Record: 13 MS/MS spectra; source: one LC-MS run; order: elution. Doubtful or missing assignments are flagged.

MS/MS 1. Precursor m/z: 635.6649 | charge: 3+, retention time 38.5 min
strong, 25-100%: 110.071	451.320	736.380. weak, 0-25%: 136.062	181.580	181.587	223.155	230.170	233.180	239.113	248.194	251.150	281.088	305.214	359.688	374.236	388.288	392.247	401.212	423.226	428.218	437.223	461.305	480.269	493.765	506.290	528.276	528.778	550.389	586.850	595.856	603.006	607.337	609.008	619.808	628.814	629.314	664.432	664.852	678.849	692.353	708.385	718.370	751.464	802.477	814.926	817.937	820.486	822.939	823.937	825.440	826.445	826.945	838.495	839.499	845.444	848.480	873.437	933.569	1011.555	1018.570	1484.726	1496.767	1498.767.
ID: (+304.21)-SNETHIS(+79.97)SNVK(+304.21) isolated at M+1
Probability: 95%
Other possibilities: (+304.21)-SNTEHIS(+79.97)SNVK(+304.21) isolated at M+1 5%
Elemental formula: C65[13C]14H133N18[15N]4O29P
Bonds covered: 9 of 10
Organism: Plasmodium falciparum
Peak labels (first sequence):
| m/z | ion |
|---|---|
| 110.071 | imm(H) |
| 736.380 | b4 |
| 451.320 | y1 |
| 718.370 | b4-H2O |
| 305.214 | intact tag |
| 437.223 | b5++ |
| 550.389 | y2 |
| 506.290 | b2 |
| 820.486 | y5-H3PO4 |
| 933.569 | y6-H3PO4 |
| 708.385 | a4 |
| 607.337 | a3 |
| 392.247 | b1 |
| 873.437 | b5 |
| 751.464 | y4 |
| 428.218 | b5-H2O++ |
| 664.432 | y3 |
| 251.150 | int HI |
| 629.314 | b9-H3PO4++ iso1 |
| 239.113 | int TH |
| 528.778 | b7-H3PO4++ iso1 |
| 528.276 | b7-H3PO4++ |
| 845.444 | a5 |
| 628.814 | b9-H3PO4++ |
| 223.155 | int HI-CO |
| 281.088 | int IS(+79.97) |
| 493.765 | b6++ |

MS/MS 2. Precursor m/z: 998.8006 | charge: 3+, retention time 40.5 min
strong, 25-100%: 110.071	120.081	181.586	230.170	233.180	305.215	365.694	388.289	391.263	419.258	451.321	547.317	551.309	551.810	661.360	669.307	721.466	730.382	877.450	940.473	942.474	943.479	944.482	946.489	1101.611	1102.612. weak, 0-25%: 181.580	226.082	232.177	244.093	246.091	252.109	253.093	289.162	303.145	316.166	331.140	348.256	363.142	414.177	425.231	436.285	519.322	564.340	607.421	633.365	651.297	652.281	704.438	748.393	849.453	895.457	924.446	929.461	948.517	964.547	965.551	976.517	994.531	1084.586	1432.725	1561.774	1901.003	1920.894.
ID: (+304.21)-NQNSFVMNNET(+79.97)NDHNENRK(+304.21) isolated at M+1
Probability: 95%
Other possibilities: n/a
Elemental formula: C107[13C]14H192N35[15N]4O45PS
Bonds covered: 11 of 18
Organism: Plasmodium falciparum
Peak labels:
| m/z | ion |
|---|---|
| 419.258 | b1 |
| 1102.612 | y6 iso1 |
| 1101.611 | y6 |
| 305.215 | intact tag |
| 730.382 | b4-H2O |
| 110.071 | imm(H) |
| 547.317 | b2 |
| 551.810 | y6++ iso1 |
| 721.466 | y3 |
| 661.360 | b3 |
| 877.450 | b5-H2O |
| 451.321 | y1 |
| 120.081 | imm(F) |
| 391.263 | a1 |
| 551.309 | y6++ |
| 519.322 | a2 |
| 895.457 | b5 |
| 1084.586 | y6-NH3 |
| 252.109 | int HN |
| 976.517 | b6-H2O |
| 994.531 | b6 |
| 748.393 | b4 |
| 704.438 | y3-NH3 |
| 965.551 | y5 iso1 |
| 607.421 | y2 |
| 253.093 | int DH |
| 244.093 | int NE |
| 964.547 | y5 |
| 226.082 | int NE-H2O |
| 246.091 | int MN |
| 633.365 | a3 |

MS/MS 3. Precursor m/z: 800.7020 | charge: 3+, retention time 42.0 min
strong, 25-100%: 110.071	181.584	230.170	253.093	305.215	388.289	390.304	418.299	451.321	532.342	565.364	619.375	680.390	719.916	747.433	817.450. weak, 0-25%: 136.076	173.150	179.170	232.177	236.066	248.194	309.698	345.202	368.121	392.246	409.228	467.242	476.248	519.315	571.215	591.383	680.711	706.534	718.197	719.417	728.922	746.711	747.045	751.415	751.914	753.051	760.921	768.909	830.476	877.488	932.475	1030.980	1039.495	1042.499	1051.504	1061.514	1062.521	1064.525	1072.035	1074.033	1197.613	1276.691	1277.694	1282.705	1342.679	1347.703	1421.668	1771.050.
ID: (+304.21)-INSQM(+15.99)S(+79.97)NYEDHDNK(+304.21) isolated at M+1
Probability: 80%
Other possibilities: (+304.21)-INSQM(+15.99)SNY(+79.97)EDHDNK(+304.21) isolated at M+1 20%
Organism: Plasmodium falciparum
Peak labels (first sequence):
| m/z | ion |
|---|---|
| 305.215 | intact tag |
| 110.071 | imm(H) |
| 565.364 | y2 |
| 680.390 | y3 |
| 451.321 | y1 |
| 532.342 | b2 |
| 418.299 | b1 |
| 747.433 | b4 |
| 390.304 | a1 |
| 817.450 | y4 |
| 619.375 | b3 |
| 136.076 | imm(Y) |
| 409.228 | y4++ |
| 932.475 | y5 |
| 368.121 | int DHD |
| 591.383 | a3 |
| 1062.521 | y6 iso1 |
| 1061.514 | y6 |

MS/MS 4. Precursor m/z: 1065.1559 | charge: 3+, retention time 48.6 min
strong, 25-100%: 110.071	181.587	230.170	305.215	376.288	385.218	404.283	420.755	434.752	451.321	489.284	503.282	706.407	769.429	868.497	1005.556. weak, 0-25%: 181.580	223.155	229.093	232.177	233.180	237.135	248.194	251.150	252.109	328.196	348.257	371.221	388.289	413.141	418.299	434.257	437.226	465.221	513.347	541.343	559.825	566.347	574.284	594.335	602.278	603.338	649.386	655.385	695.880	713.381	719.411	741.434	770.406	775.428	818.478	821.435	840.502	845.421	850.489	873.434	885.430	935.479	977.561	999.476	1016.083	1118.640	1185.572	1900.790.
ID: (+304.21)-VHNNVHISANS(+79.97)NDGTSYNN(+0.98)GM(+15.99)DK(+304.21)
Probability: 90%
Other possibilities: n/a
Elemental formula: C116[13C]14H204N35[15N]4O50PS
Precursor error: +0.9 ppm
Bonds covered: 15 of 22
Organism: Plasmodium falciparum
Peak labels:
| m/z | ion |
|---|---|
| 868.497 | b5 |
| 385.218 | b4++ |
| 110.071 | imm(H) |
| 769.429 | b4 |
| 451.321 | y1 |
| 706.407 | y4-CH4SO |
| 404.283 | b1 |
| 503.282 | b6++ |
| 305.215 | intact tag |
| 1005.556 | b6 |
| 434.752 | b5++ |
| 376.288 | a1 |
| 541.343 | b2 |
| 840.502 | a5 |
| 594.335 | b8-H2O++ |
| 821.435 | y5-CH4SO |
| 885.430 | y5 |
| 566.347 | y2 |
| 655.385 | b3 |
| 977.561 | a6 |
| 770.406 | y4 |
| 649.386 | y3-CH4SO |
| 465.221 | int HNNV |
| 328.196 | b3++ |
| 1118.640 | b7 |
| 251.150 | int HI |
| 935.479 | y6-CH4SO |
| 559.825 | b7++ |
| 741.434 | a4 |
| 229.093 | int NN |
| 223.155 | int HI-CO |
| 999.476 | y6 |
| 513.347 | a2 |
| 603.338 | b8++ |
| 873.434 | b14-H3PO4++ |
| 1185.572 | y8-CH4SO |
| 237.135 | int VH |
| 695.880 | b10++ |
| 850.489 | b5-H2O |
| 713.381 | y3 |
| 252.109 | int HN |

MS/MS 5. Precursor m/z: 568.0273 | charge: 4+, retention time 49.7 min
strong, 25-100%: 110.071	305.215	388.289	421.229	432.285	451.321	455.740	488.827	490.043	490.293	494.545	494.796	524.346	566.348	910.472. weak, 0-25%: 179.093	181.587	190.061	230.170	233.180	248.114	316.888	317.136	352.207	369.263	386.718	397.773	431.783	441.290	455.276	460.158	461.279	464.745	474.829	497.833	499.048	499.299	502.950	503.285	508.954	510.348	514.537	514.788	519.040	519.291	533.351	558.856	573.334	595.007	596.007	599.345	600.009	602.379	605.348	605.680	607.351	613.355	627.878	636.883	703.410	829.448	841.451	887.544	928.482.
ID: (+304.21)-K(+304.21)GS(+79.97)IASS(+79.97)S(+79.97)HDK(+304.21)
Probability: 65%
Other possibilities: (+304.21)-K(+304.21)GS(+79.97)IAS(+79.97)SS(+79.97)HDK(+304.21) 25%
Organism: Plasmodium falciparum
Peak labels (first sequence):
| m/z | ion |
|---|---|
| 566.348 | y2 |
| 451.321 | y1 |
| 524.346 | b5-H3PO4++ |
| 488.827 | b4-H3PO4++ |
| 432.285 | b3-H3PO4++ |
| 110.071 | imm(H) |
| 305.215 | intact tag |
| 573.334 | b5++ |
| 352.207 | y3++ |
| 386.718 | y4-H3PO4++ |
| 369.263 | b1++ |
| 397.773 | b2++ |
| 703.410 | y3 |

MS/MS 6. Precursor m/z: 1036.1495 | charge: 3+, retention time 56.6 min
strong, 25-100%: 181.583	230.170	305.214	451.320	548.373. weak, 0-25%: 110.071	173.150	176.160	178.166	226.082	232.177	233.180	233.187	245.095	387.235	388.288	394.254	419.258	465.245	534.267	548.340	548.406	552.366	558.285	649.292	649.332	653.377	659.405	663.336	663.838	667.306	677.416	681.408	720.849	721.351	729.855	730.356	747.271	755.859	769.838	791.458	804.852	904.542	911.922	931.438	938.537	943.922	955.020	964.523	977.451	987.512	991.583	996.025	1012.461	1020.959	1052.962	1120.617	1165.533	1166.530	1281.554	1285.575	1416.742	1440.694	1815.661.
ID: (+304.21)-C(+57.02)S(+79.97)DK(+304.21)EDDSPM(+15.99)DESINEPK(+304.21) isolated at M+2
Probability: 98%
Other possibilities: n/a
Elemental formula: C106[13C]21H206N25[15N]6O51PS2
Bonds covered: 10 of 17
Organism: Plasmodium falciparum
Peak labels:
| m/z | ion |
|---|---|
| 548.373 | y2 |
| 451.320 | y1 |
| 305.214 | intact tag |
| 791.458 | y4 |
| 659.405 | y3-H2O |
| 721.351 | b7-H3PO4++ iso1 |
| 649.292 | b3-H3PO4 |
| 534.267 | b2-H3PO4 |
| 677.416 | y3 |
| 663.838 | b6-H3PO4++ iso1 |
| 904.542 | y5 |
| 465.245 | b1 |
| 1120.617 | y7 |
| 747.271 | b3 |
| 720.849 | b7-H3PO4++ |
| 548.340 | int DK(+304.21) |
| 991.583 | y6 |
| 769.838 | b7++ |
| 943.922 | b11-H3PO4++ |
| 245.095 | int PM(+15.99) |
| 1165.533 | b15-H3PO4++ |
| 663.336 | b6-H3PO4++ |
| 1440.694 | b7-H3PO4 |

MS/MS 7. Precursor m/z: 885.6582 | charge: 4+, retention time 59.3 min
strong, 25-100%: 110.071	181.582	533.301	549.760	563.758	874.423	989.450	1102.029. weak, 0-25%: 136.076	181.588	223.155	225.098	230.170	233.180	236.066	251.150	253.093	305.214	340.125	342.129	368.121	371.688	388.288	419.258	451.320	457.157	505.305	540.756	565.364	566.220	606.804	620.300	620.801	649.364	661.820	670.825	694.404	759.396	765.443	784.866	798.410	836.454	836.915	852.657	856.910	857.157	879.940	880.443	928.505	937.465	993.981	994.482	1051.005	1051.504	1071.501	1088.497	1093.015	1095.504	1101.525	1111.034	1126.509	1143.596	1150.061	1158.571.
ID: (+304.21)-NNPEDDHITNNNYS(+79.97)NDVNRYAENK(+304.21) isolated at M+1
Probability: 99%
Other possibilities: n/a
Elemental formula: C132[13C]14H223N40[15N]4O56P
Bonds covered: 15 of 23
Organism: Plasmodium falciparum
Peak labels:
| m/z | ion |
|---|---|
| 110.071 | imm(H) |
| 989.450 | b6 |
| 533.301 | b2 |
| 1102.029 | y16-H3PO4++ iso1 |
| 563.758 | b7++ |
| 874.423 | b5 |
| 419.258 | b1 |
| 305.214 | intact tag |
| 451.320 | y1 |
| 253.093 | int DH |
| 565.364 | y2 |
| 649.364 | y8++ |
| 759.396 | b4 |
| 1051.504 | y15-H3PO4++ iso1 |
| 1101.525 | y16-H3PO4++ |
| 225.098 | int DH-CO |
| 620.801 | b8++ iso1 |
| 620.300 | b8++ |
| 505.305 | a2 |
| 342.129 | int PED |
| 880.443 | y12-H3PO4++ iso1 |
| 457.157 | int PEDD |
| 798.410 | y11-H3PO4++ |
| 136.076 | imm(Y) |
| 223.155 | int HI-CO |
| 879.940 | y12-H3PO4++ |
| 784.866 | b11++ |
| 994.482 | y14-H3PO4++ iso1 |
| 1126.509 | b7 |
| 694.404 | y3 |
| 1051.005 | y15-H3PO4++ |
| 251.150 | int HI |
| 765.443 | y4 |
| 928.505 | y5 |
| 670.825 | b9++ |
| 993.981 | y14-H3PO4++ |
| 368.121 | int DDH |
| 661.820 | b9-H2O++ |

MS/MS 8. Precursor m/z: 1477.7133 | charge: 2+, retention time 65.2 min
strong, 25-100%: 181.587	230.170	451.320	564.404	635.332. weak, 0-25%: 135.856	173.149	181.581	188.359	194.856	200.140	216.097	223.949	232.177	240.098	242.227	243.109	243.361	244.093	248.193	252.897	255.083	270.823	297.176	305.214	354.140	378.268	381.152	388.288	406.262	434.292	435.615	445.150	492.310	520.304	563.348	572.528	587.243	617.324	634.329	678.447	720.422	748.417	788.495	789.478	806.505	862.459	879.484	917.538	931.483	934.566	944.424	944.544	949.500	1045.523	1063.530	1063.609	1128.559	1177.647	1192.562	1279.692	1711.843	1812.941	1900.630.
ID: (+304.21)-TNDINSNM(+15.99)IGT(+79.97)NTNEQQNIK(+304.21) isolated at M+1
Probability: 55%
Other possibilities: (+304.21)-TNDINSNM(+15.99)IGTNT(+79.97)NEQQNIK(+304.21) isolated at M+1 35%; (+304.21)-TNDINS(+79.97)NM(+15.99)IGTNTNEQQNIK(+304.21) isolated at M+1 5%
Organism: Plasmodium falciparum
Peak labels (first sequence):
| m/z | ion |
|---|---|
| 635.332 | b3 |
| 451.320 | y1 |
| 564.404 | y2 |
| 678.447 | y3 |
| 305.214 | intact tag |
| 862.459 | b5 |
| 748.417 | b4 |
| 406.262 | b1 |
| 1045.523 | b7-H2O |
| 806.505 | y4 |
| 520.304 | b2 |
| 931.483 | b6-H2O |
| 789.478 | y4-NH3 |
| 720.422 | a4 |
| 917.538 | y5-NH3 |
| 1063.530 | b7 |
| 934.566 | y5 |
| 617.324 | b3-H2O |
| 1063.609 | y6 |
| 378.268 | a1 |
| 216.097 | int NT |
| 492.310 | a2 |
| 1177.647 | y7 |
| 949.500 | b6 |
| 1192.562 | b8-H2O |
| 434.292 | y1-NH3 |
| 244.093 | int NE |
| 788.495 | y4-H2O |
| 243.109 | int QN |

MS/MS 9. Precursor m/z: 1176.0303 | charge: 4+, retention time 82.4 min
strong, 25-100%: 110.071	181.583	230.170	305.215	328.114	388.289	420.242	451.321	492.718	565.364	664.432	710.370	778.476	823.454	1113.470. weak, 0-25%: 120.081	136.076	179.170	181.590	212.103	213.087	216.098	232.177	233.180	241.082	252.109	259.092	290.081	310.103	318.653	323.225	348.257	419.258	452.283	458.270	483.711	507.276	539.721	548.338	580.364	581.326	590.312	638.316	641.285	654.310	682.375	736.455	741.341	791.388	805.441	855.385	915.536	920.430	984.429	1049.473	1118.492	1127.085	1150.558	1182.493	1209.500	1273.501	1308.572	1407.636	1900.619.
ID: (+304.21)-DSM(+15.99)SNEEC(+57.02)VVFINNS(+79.97)DDEK(+304.21)YEDTNNMHNVNK(+304.21) isolated at M+1
Probability: 30%
Other possibilities: (+304.21)-DSM(+15.99)SNEEC(+57.02)VVFINNSDDEK(+304.21)YEDT(+79.97)NNMHNVNK(+304.21) isolated at M+1 15%; (+304.21)-DSM(+15.99)SNEEC(+57.02)VVFINNS(+79.97)DDEK(+304.21)YEDTNN(+0.98)MHNVNK(+304.21) 10%; (+304.21)-DSM(+15.99)SNEEC(+57.02)VVFINNS(+79.97)DDEK(+304.21)YEDTN(+0.98)NMHNVNK(+304.21) 10%
Peak labels (first sequence):
| m/z | ion |
|---|---|
| 451.321 | y1 |
| 305.215 | intact tag |
| 565.364 | y2 |
| 664.432 | y3 |
| 420.242 | b1 |
| 778.476 | y4 |
| 110.071 | imm(H) |
| 1113.470 | b7 |
| 1049.473 | b7-CH4SO |
| 915.536 | y5 |
| 855.385 | b5 |
| 654.310 | b3 |
| 1273.501 | b8 |
| 136.076 | imm(Y) |
| 1209.500 | b8-CH4SO |
| 120.081 | imm(F) |
| 791.388 | b5-CH4SO |
| 920.430 | b6-CH4SO |
| 590.312 | b3-CH4SO |
| 741.341 | b4 |
| 507.276 | b2 |
| 984.429 | b6 |
| 458.270 | y5++ |
| 548.338 | y2-NH3 |
| 1308.572 | b9-CH4SO |
| 1407.636 | b10-CH4SO |

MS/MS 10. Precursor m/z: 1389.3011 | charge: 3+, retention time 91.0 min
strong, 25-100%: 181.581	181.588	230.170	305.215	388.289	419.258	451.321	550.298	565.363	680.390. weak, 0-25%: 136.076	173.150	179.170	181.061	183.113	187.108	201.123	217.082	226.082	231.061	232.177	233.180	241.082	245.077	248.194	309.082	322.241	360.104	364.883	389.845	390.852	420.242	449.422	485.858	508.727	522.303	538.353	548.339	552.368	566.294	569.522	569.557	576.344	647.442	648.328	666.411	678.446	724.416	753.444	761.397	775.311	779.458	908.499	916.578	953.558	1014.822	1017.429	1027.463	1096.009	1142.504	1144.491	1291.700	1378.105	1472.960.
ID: (+304.21)-NNDTYDDQDK(+304.21)DEQYVDTDDS(+79.97)FSLSNTK(+304.21) isolated at M+1
Probability: 45%
Other possibilities: (+304.21)-NNDTYDDQDK(+304.21)DEQY(+79.97)VDTDDSFSLSNTK(+304.21) isolated at M+1 20%; (+304.21)-NNDTYDDQDK(+304.21)DEQYVDT(+79.97)DDSFSLSNTK(+304.21) isolated at M+1 15%
Peak labels (first sequence):
| m/z | ion |
|---|---|
| 451.321 | y1 |
| 419.258 | b1 |
| 305.215 | intact tag |
| 648.328 | b3 |
| 552.368 | y2 |
| 753.444 | y4 |
| 136.076 | imm(Y) |
| 666.411 | y3 |
| 1027.463 | b6 |
| 1142.504 | b7 |
| 953.558 | y6 |

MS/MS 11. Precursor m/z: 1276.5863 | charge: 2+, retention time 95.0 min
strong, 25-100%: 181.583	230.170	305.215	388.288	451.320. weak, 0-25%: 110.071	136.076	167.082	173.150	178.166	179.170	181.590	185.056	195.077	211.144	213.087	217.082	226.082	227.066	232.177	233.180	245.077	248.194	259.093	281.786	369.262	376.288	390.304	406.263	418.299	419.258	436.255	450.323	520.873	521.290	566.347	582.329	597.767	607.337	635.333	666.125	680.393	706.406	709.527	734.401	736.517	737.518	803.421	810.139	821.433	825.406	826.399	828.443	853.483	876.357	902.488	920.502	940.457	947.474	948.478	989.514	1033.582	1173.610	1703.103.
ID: (+304.21)-TDNVSVIYM(+15.99)DDS(+79.97)MNDK(+304.21) isolated at M+1
Probability: 40%
Other possibilities: (+304.21)-TDNVSVIY(+79.97)M(+15.99)DDSMNDK(+304.21) isolated at M+1 35%; (+304.21)-TDNVSVIY(+79.97)MDDSM(+15.99)NDK(+304.21) isolated at M+1 20%
Organism: Plasmodium falciparum
Peak labels (first sequence):
| m/z | ion |
|---|---|
| 451.320 | y1 |
| 305.215 | intact tag |
| 521.290 | b2 |
| 136.076 | imm(Y) |
| 635.333 | b3 |
| 821.433 | b5 |
| 1033.582 | b7 |
| 566.347 | y2 |
| 920.502 | b6 |
| 803.421 | b5-H2O |
| 706.406 | a4 |
| 406.263 | b1 |
| 902.488 | b6-H2O |
| 734.401 | b4 |
| 680.393 | y3 |
| 607.337 | a3 |

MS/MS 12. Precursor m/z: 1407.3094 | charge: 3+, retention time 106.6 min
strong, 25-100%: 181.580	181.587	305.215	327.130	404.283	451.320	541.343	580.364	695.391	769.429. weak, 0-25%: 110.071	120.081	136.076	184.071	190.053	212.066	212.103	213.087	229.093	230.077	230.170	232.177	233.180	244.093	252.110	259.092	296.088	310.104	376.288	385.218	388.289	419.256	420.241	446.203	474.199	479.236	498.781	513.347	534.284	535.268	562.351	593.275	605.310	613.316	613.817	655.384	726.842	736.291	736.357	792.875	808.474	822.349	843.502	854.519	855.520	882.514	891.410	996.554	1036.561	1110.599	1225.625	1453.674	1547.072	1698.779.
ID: (+304.21)-VHNNINNDEDNNLPNDFFDS(+79.97)LNNENNIDEK(+304.21) isolated at M+1
Probability: 40%
Other possibilities: (+304.21)-VHNNINNDEDN(+0.98)NLPNDFFDS(+79.97)LNNENNIDEK(+304.21) 35%; (+304.21)-VHNNINNDEDNN(+0.98)LPNDFFDS(+79.97)LNNENNIDEK(+304.21) 10%
Organism: Plasmodium falciparum
Peak labels (first sequence):
| m/z | ion |
|---|---|
| 451.320 | y1 |
| 404.283 | b1 |
| 327.130 | int PND |
| 695.391 | y3 |
| 580.364 | y2 |
| 305.215 | intact tag |
| 541.343 | b2 |
| 769.429 | b4 |
| 385.218 | b4++ |
| 376.288 | a1 |
| 655.384 | b3 |
| 212.103 | int PN |
| 110.071 | imm(H) |
| 474.199 | int PNDF |
| 996.554 | b6 |
| 229.093 | int NN |
| 120.081 | imm(F) |
| 808.474 | y4 |
| 513.347 | a2 |
| 882.514 | b5 |
| 230.077 | int ND |
| 1225.625 | b8 |
| 562.351 | y2-H2O |
| 726.842 | b10-NH3++ |
| 1110.599 | b7 |
| 855.520 | a5 iso1 |
| 613.817 | b8++ iso1 |
| 854.519 | a5 |
| 1036.561 | y6 |
| 252.110 | int HN |
| 244.093 | int NE |
| 613.316 | b8++ |
| 479.236 | int HNNI |
| 736.291 | int PNDFFD |
| 498.781 | b6++ |

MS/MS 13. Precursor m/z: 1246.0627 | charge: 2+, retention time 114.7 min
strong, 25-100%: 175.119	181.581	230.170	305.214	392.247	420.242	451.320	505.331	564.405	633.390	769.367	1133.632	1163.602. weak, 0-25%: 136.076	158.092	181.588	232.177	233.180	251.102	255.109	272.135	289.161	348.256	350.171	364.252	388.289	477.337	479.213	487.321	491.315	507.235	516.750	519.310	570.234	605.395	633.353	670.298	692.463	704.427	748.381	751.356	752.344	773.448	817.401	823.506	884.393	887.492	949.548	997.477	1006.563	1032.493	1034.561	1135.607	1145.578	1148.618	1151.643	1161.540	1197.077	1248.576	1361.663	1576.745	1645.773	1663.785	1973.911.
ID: (+304.21)-DVNDS(+79.97)NTISYIDVYSMNR isolated at M+1
Probability: 80%
Other possibilities: (+304.21)-DVNDSNT(+79.97)ISYIDVYSMNR isolated at M+1 10%; (+304.21)-DVNDSNTIS(+79.97)YIDVYSMNR isolated at M+1 5%
Organism: Plasmodium falciparum
Peak labels (first sequence):
| m/z | ion |
|---|---|
| 769.367 | y6 |
| 420.242 | b1 |
| 392.247 | a1 |
| 305.214 | intact tag |
| 175.119 | y1 |
| 272.135 | y2-NH3 |
| 519.310 | b2 |
| 136.076 | imm(Y) |
| 748.381 | b4 |
| 670.298 | y5 |
| 507.235 | y4 |
| 884.393 | y7 |
| 633.353 | b3 |
| 479.213 | int SYID |
| 350.171 | int VYS |
| 158.092 | y1-NH3 |
| 997.477 | y8 |
| 1032.493 | b7-H3PO4 |
| 751.356 | y6-H2O |
| 1145.578 | b8-H3PO4 |
| 289.161 | y2 |
| 491.315 | a2 |
| 752.344 | y6-NH3 |
| 817.401 | b5-H3PO4 |

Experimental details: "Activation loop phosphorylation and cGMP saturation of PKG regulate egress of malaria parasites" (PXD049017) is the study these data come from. The sample derives from Plasmodium falciparum 3D7. The study examines how stimulation loop phosphorylation (T695) and cGMP binding regulate the Plasmodium falciparum cGMP-dependent protein kinase PKG during egress. Schizonts from a PKG-GFP control line and rapamycin-treated T695A and T695E mutant lines were synchronised with compound 2, released for 15 minutes, and profiled by TMTpro 18-plex phosphoproteomics. All conditions are mixed in each run. Experimental condition: strain: 3D7; material: schizonts; treatment: compound 2 for 2 h then washout for 15 min; extract: phosphopeptides (SMOAC TiO2 and Fe-NTA), high pH reversed-phase fraction; tmt mix: PKG-GFP control, pkg T695A and pkg T695E lines (rapamycin treated), 3 biological x 2 technical replicates; fraction: 4. The digestion used trypsin. For these measurements the instrument was Orbitrap Eclipse and fragmentation was done by HCD.